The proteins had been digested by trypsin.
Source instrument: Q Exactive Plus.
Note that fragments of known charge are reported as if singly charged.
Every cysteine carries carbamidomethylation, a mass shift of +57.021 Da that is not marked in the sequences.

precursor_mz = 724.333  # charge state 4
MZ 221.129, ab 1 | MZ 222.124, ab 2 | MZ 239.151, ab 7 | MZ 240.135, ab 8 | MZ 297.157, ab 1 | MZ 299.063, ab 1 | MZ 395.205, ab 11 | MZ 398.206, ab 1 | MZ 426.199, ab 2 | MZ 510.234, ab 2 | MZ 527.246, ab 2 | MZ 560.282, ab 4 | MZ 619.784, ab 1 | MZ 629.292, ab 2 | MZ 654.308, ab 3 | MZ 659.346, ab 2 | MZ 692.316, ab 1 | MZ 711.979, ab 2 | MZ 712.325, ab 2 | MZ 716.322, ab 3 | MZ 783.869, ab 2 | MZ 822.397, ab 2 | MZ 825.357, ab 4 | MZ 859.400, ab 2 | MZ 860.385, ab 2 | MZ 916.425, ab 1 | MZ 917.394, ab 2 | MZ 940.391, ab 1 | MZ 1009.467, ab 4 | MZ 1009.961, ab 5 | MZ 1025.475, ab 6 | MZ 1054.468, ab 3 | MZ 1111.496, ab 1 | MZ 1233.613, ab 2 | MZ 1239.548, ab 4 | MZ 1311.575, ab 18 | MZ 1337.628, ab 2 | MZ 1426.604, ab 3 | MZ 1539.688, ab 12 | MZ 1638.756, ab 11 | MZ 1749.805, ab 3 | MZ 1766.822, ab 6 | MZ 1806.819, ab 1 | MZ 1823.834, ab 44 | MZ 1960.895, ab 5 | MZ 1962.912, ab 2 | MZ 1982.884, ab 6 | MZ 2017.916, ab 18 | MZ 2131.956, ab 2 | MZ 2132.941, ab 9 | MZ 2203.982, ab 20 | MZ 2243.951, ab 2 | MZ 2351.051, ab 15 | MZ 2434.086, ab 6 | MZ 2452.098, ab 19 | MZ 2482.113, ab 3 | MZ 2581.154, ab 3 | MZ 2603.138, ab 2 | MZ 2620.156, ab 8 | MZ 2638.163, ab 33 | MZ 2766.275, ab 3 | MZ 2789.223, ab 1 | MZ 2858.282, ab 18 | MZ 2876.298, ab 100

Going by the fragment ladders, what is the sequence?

Precursor m/z 724.333 at 4+ works out to 2893.303 Da neutral mass.

Stepping through the y ions from the C-terminus, beginning from water plus a proton (19.018):
y? 395.205: +376.187 = a gap (residues unknown)
y? 510.234: +115.029 = D
y? 825.357: +315.123 = a gap consistent with E + W
y? 940.391: +115.034 = D
y? 1311.575: +371.184 = a gap (residues unknown)
y? 1426.604: +115.029 = D
y? 1539.688: +113.084 = L/I
y? 1638.756: +99.068 = V
y? 1766.822: +128.066 = Q
y? 1823.834: +57.012 = G
y? 1960.895: +137.061 = H
y? 2017.916: +57.021 = G
y? 2132.941: +115.025 = D
y? 2203.982: +71.041 = A
y? 2351.051: +147.069 = F
y? 2452.098: +101.047 = T
y? 2581.154: +129.056 = E
y? 2638.163: +57.009 = G
y? 2766.275: +128.112 = K
Final y -> MH+: 128.04 = Q

Result: QKGETFADGHGQVLD<gap 371.184>D<gap 315.123>D<gap 376.187>, incomplete where a mass is shown. I and L are not distinguished.

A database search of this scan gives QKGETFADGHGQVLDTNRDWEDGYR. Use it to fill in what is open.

TNR weighs 371.192, for the gap of 371.184.
WE weighs 315.122, for the gap of 315.123.
GYR weighs 376.186, for the gap of 376.187.
Its calculated mass is 2893.302 Da, and the precursor gives 2893.303.

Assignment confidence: 99%
Fragment ions: 395.205 y3 | 510.234 y4 | 825.357 y6 | 940.391 y7 | 1311.575 y10 | 1426.604 y11 | 1539.688 y12 | 1638.756 y13 | 1766.822 y14 | 1823.834 y15 | 1960.895 y16 | 654.308 y16(3+) | 2017.916 y17 | 1009.467 y17(2+) | 2132.941 y18 | 2203.982 y19 | 2351.051 y20 | 2452.098 y21 | 2581.154 y22 | 2638.163 y23 | 2766.275 y24 | 692.316 y24(4+) | 1806.819 y15-NH3 | 2434.086 y21-H2O | 2620.156 y23-H2O | 239.151 b2-H2O | 240.135 b2-NH3 | 297.157 b3-NH3 | 426.199 b4-NH3 | 527.246 b5-NH3 | 859.400 b8-H2O | 860.385 b8-NH3 | 916.425 b9-H2O | 1054.468 b10-NH3 | 1239.548 b12-NH3 | 619.784 b12-H2O(2+) | 1337.628 b13-H2O | 783.869 b15-NH3(2+) | 2482.113 b22-H2O | 1009.961 y17(2+) iso1